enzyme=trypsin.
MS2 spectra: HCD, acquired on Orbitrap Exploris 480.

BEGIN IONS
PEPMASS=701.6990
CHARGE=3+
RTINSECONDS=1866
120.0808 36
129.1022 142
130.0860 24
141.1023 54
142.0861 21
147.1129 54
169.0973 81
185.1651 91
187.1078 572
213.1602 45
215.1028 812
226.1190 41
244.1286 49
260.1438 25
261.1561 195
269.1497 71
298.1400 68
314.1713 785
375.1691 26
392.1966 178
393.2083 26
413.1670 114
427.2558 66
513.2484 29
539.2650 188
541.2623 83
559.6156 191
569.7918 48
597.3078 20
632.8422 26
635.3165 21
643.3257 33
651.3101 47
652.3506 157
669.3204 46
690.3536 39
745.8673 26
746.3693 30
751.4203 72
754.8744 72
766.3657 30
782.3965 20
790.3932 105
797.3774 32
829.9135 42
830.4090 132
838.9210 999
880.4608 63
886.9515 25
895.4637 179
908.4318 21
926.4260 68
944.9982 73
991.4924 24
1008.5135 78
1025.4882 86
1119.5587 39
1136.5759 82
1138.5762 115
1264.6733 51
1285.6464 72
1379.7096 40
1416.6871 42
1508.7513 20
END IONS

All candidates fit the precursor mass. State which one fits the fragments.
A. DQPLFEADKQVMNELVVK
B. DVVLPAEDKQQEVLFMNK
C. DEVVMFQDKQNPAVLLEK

Selected: B, DVVLPAEDKQQEVLFMNK.

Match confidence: 0.99
Fragment matches: y14²⁺ (838.9210), b2 (215.1028), b3 (314.1713), a2 (187.1078), y2 (261.1561), y4 (539.2650), y15²⁺ (895.4637), y3 (392.1966), y5 (652.3506), y1-H2O (129.1022), y14-NH3²⁺ (830.4090), internal PAED (413.1670), y13²⁺ (790.3932), internal VL-CO (185.1651), internal PAEDK (541.2623), y9 (1136.5759), internal PA (169.0973), y8 (1008.5135), y16²⁺ (944.9982), y12²⁺ (754.8744), y6 (751.4203), internal PAE (298.1400), b4 (427.2558), y7 (880.4608), y1 (147.1129), internal PA-CO (141.1023), y10 (1264.6733), y2-NH3 (244.1286), internal PAEDKQ (669.3204), internal VL (213.1602), y14-H2O²⁺ (829.9135), y11 (1379.7096), y9-NH3 (1119.5587), y11²⁺ (690.3536), immonium F (120.0808), y12-NH3²⁺ (746.3693), y10²⁺ (632.8422), y12-H2O²⁺ (745.8673), y3-NH3 (375.1691), y15-NH3²⁺ (886.9515), y1-NH3 (130.0860), y8-NH3 (991.4924), y5-NH3 (635.3165), y12 (1508.7513), y15³⁺ (597.3078)